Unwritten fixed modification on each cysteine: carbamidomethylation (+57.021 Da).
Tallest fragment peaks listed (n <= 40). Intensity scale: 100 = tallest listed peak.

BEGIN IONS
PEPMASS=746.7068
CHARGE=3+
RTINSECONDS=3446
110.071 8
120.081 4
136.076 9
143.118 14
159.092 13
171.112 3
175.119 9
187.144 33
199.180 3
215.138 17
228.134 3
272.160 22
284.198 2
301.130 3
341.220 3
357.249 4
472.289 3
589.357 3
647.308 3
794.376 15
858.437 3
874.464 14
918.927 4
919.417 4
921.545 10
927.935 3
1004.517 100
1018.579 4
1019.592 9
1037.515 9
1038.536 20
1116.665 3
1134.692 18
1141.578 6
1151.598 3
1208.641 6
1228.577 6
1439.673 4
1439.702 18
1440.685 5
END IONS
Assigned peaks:
y_1 +R	175.119
y_6	647.308
y_7 +F	794.376
y_9 +PL	1004.517
y_10 +H	1141.578
y_13 +PNS	1439.702
b_2 +TL	215.138
b_3 +G	272.160
y_16-NH3^2	918.927
a_2	187.144
internal-LG-CO	143.118
internal-LG	171.112
internal-LGI	284.198
internal-WN	301.130
imm(H)	110.071
imm(F)	120.081
imm(W)	159.092
Putative peptide: TLGIWNNPNSHPLFAESNAR
Probability: 0.90
PTMs: none | Elemental formula: C99H148N30O30 | Theoretical neutral mass: 2237.0978 Da | Precursor mass error: +0.4 ppm | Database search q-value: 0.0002 | Precursor neutral mass: 2237.099 Da | Residues the ladder does not order: T1-L2, I4-N7, P8-S10, P12-L13, A15-A19

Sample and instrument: The sample was prepared from Apis mellifera. Nurse bee antennae homogenized in liquid nitrogen, urea/thiourea/CHAPS lysis, trypsin digestion, high pH reversed-phase fractionation into 7 fractions; nano-LC-MS/MS on Q Exactive HF with EASY-nLC 1200; label-free quantification in PEAKS. Protease: trypsin.